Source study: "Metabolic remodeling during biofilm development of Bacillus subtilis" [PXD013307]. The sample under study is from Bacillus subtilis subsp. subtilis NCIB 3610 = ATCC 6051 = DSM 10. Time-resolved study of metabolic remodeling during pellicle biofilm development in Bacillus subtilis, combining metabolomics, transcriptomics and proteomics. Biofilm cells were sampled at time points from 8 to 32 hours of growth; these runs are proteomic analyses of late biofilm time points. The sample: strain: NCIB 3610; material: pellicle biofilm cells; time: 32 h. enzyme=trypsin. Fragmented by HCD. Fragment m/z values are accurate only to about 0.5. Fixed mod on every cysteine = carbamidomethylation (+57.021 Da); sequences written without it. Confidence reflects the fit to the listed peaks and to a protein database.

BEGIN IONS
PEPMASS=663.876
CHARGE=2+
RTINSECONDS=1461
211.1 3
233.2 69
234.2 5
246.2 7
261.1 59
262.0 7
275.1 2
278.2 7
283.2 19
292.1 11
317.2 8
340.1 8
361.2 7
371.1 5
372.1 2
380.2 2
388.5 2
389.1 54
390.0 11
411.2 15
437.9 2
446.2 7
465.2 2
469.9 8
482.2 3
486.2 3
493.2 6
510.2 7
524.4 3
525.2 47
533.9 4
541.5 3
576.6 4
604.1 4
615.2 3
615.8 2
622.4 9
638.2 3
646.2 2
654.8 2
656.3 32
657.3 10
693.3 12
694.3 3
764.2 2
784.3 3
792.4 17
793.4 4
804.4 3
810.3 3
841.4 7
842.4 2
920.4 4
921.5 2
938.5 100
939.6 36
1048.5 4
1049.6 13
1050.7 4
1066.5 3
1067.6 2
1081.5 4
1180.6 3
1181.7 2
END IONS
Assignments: y2 +VK = 246.2 | y3 +A = 317.2 | y4 +E = 446.2 | y6 +PI = 656.3 | y8 +GK = 841.4 | y9 +P = 938.5 | y9++ = 469.9 | y10 +Q = 1066.5 | y10++ = 533.9 | b2 +PY = 261.1 | b3 +Q = 389.1 | b4 +P = 486.2 | b10 = 1081.5 | b11 +V = 1180.6 | y10-H2O = 1048.5 | y10-NH3 = 1049.6 | b3-H2O = 371.1 | b5-H2O = 525.2 | a2 = 233.2 | a3 = 361.2 | p-H2O++ = 654.8 | b3 isotope = 390.0 | y6 isotope = 657.3 | y8 isotope = 842.4 | y9 isotope = 939.6 | y10-NH3 isotope = 1050.7 | y10 isotope = 1067.6 | b11 isotope = 1181.7
Proposed peptides: {"PYQPGKPIEAVK": "secure, 99%"}
Monoisotopic mass: 1325.7343 Da | Bonds covered: 8 of 11 | From protein: Histidinol-phosphate aminotransferase (hisC, P17731) | Protein's organism: Bacillus subtilis